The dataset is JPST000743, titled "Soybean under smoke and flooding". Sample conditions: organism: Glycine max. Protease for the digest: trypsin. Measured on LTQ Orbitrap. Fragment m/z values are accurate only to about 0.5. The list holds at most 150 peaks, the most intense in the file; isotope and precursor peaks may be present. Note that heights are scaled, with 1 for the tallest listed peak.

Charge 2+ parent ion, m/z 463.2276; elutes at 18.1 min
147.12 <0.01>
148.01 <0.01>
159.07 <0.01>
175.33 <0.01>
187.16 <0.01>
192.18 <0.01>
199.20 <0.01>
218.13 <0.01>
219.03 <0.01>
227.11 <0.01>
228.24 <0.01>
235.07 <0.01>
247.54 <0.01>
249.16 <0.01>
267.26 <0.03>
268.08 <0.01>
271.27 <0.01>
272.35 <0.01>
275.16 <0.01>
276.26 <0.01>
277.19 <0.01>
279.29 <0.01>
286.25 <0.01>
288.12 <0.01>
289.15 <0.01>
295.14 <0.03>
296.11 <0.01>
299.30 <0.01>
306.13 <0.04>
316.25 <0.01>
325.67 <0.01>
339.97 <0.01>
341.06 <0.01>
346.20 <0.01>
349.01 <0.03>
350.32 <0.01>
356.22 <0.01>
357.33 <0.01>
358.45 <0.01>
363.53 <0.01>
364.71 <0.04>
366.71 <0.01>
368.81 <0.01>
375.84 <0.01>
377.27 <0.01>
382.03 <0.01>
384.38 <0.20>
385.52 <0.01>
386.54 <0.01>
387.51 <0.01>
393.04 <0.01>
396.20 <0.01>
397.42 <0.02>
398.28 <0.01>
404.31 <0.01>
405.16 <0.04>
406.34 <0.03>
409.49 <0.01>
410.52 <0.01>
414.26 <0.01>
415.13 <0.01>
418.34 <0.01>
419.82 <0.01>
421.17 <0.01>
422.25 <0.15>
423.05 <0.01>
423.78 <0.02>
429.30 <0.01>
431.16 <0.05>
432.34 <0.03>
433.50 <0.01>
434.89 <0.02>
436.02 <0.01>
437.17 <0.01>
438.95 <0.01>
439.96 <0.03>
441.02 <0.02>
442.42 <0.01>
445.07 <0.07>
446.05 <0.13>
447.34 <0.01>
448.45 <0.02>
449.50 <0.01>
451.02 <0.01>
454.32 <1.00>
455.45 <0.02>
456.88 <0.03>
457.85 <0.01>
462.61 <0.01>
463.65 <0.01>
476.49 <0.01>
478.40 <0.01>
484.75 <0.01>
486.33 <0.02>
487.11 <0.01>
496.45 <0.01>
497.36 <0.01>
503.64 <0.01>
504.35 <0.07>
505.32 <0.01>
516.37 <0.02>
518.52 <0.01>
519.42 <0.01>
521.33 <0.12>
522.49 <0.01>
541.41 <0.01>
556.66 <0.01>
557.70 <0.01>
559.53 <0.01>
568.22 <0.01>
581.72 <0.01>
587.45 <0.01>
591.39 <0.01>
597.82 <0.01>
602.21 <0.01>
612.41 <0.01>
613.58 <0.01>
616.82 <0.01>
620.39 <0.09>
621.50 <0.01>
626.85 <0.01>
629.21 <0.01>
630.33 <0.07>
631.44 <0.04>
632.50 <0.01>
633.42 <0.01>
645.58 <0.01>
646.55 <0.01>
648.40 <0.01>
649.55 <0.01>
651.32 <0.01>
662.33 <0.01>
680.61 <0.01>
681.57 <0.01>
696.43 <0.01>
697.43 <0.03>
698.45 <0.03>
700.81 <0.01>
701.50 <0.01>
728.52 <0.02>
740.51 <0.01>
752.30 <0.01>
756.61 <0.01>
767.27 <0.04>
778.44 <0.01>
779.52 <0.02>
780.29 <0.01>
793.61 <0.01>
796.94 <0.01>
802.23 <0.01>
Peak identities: 306.13 b3, 384.38 y6++, 422.25 y3, 454.32 prec-H2O++, 486.33 b5-H2O, 521.33 y4, 522.49 y4 M+1, 620.39 y5, 621.50 y5 M+1, 779.52 b7
Candidate sequences:
1. GTM(ox)VVM(ox)QK | firm
Elemental formula: C37H68N10O13S2
Theoretical neutral mass: 924.4409 Da
Error: -0.2 ppm
Cleavages seen: 5 of 7
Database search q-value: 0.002
Measured neutral mass: 924.441 Da
Order taken from the database: G1-T2, M6-Q7